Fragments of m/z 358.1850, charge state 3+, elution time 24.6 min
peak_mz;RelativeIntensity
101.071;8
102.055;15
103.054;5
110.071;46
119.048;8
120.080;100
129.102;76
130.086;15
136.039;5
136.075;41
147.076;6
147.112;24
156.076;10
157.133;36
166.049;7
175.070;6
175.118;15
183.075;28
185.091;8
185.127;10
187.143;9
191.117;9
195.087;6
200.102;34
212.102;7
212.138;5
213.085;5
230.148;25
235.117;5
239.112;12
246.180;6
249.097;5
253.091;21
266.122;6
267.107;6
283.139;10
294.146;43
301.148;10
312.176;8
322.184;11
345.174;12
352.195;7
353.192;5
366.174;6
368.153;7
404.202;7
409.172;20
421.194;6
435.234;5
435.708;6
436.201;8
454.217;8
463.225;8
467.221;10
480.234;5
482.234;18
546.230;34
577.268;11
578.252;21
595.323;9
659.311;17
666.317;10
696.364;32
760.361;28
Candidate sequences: {"LAQTIHDM[+15.9949]K": "99%"}
Mods: oxidation on M8
Chemical formula: C45H77N13O15S
Monoisotopic mass: 1071.5383 Da
Backbone bonds with an ion: 8 of 8
Protein match: Lipoyl synthase (lipA, Q9KTF9)
Precursor neutral mass: 1071.533 Da
Residues the ladder does not order: none
Labelled peaks: 147.112 (y1 +K) | 294.146 (y2 +M[+15.9949]) | 409.172 (y3 +D) | 546.230 (y4 +H) | 659.311 (y5 +I) | 760.361 (y6 +T) | 480.234 (y8^2 +AQ) | 185.127 (b2 +LA) | 129.102 (y1-H2O) | 130.086 (y1-NH3) | 230.148 (y2-CH4SO) | 345.174 (y3-CH4SO) | 482.234 (y4-CH4SO) | 696.364 (y6-CH4SO) | 435.708 (y7-H2O^2) | 436.201 (y7-NH3^2) | 157.133 (a2) | 283.139 (int(AQT-H2O)) | 301.148 (int(AQT)) | 352.195 (int(TIH)) | 366.174 (int(IHD)) | 467.221 (int(TIHD)) | 101.071 (immonium Q) | 110.071 (immonium H)

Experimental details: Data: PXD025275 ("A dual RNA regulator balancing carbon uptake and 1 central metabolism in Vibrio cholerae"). Sample source (organism): Vibrio cholerae O1 biovar El Tor str. N16961. Recorded for this sample: material: cell lysate immunoprecipitate; genotype: wild type with SPA-tagged vcdP over-expression plasmid; treatment: anti-FLAG pull-down; medium: LB; time: mid-log phase. Proteins were proteolysed with trypsin. Fragmentation was carried out by HCD, with Q Exactive Plus as the instrument.